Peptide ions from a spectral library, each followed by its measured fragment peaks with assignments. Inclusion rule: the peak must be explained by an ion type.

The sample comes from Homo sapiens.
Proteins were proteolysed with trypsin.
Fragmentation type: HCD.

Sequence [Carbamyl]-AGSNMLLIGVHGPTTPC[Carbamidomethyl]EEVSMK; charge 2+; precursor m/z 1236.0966
129.102 7 y1-H2O
130.086 7 y1-NH3
147.113 16 y1
172.071 4 b2
241.092 6 b3-H2O
258.090 7 int(PC[Carbamidomethyl])
259.104 7 b3
278.153 15 y2
294.155 4 int(GVH)
355.135 21 b4-H2O
356.118 6 b4-NH3
365.184 34 y3
373.145 42 b4
387.133 6 int(PC[Carbamidomethyl]E)
464.252 17 y4
486.174 4 b5-H2O
487.158 9 b5-NH3
504.186 100 b5
516.174 17 int(PC[Carbamidomethyl]EE)
593.296 7 y5
600.244 10 b6-NH3
615.243 10 int(PC[Carbamidomethyl]EEV)
617.269 56 b6
687.348 6 b14-H2O(2+)
713.324 6 b7-NH3
722.335 5 y6
730.352 20 b7
736.825 7 y13(2+)
814.869 4 y15(2+)
843.436 5 b8
900.454 5 b9
961.405 5 y8-H2O
979.418 45 y8
1080.465 7 y9
1193.597 5 b12
1227.581 8 parent-NH3(2+)
1278.567 21 y11
1317.568 4 y12-H2O
1335.587 41 y12
1472.644 29 y13
1474.736 5 b15-H2O
1571.701 4 y14
1572.700 5 y14 iso1
1628.737 30 y15
1741.825 12 y16
Match confidence: near certain